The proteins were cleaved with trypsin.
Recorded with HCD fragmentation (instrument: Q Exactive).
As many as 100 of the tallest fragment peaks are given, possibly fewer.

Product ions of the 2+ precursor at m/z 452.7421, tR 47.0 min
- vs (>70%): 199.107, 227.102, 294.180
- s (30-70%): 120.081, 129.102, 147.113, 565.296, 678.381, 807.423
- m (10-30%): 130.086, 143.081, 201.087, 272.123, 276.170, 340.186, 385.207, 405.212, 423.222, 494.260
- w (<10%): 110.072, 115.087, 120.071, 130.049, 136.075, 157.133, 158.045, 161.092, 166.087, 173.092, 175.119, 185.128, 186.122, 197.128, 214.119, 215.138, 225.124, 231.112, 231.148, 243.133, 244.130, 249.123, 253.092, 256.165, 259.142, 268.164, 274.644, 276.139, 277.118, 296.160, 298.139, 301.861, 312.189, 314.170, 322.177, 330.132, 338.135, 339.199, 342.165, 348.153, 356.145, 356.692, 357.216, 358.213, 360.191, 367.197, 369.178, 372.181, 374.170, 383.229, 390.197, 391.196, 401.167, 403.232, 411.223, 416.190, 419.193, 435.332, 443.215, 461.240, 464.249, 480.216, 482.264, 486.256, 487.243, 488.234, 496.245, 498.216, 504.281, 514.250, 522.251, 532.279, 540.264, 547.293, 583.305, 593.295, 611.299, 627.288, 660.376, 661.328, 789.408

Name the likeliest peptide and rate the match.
{"PELAAEFK": "99%"}

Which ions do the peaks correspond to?
a2	199.107
b2	227.102
y2	294.180
y6	678.381
immonium F	120.081
y1-H2O	129.102
y1	147.113
y7	807.423
y5	565.296
y1-NH3	130.086
b3	340.186
y4	494.260
y3-H2O	405.212
internal AAE	272.123
internal ELAA	385.207
internal AE	201.087
y3	423.222
y2-H2O	276.170
internal AA	143.081
internal LA	185.128
internal LAA	256.165
internal ELA-H2O	296.160
y7-H2O	789.408
b4	411.223
internal ELA	314.170
b5	482.264
internal AAEF	419.193
internal EL	243.133
internal AEF	348.153
internal EL-CO	215.138
b6	611.299
internal EF	277.118
internal AA-CO	115.087
a4	383.229
internal EF-CO	249.123
b3-H2O	322.177
internal LA-CO	157.133
a6	583.305
internal AE-CO	173.092
b5-H2O	464.249
internal EL-H2O	225.124
a3	312.189
y6-H2O	660.376
b6-H2O	593.295

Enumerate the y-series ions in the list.
y1, y2, y3, y4, y5, y6 and y7.

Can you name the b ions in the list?
b2, b3, b4, b5 and b6.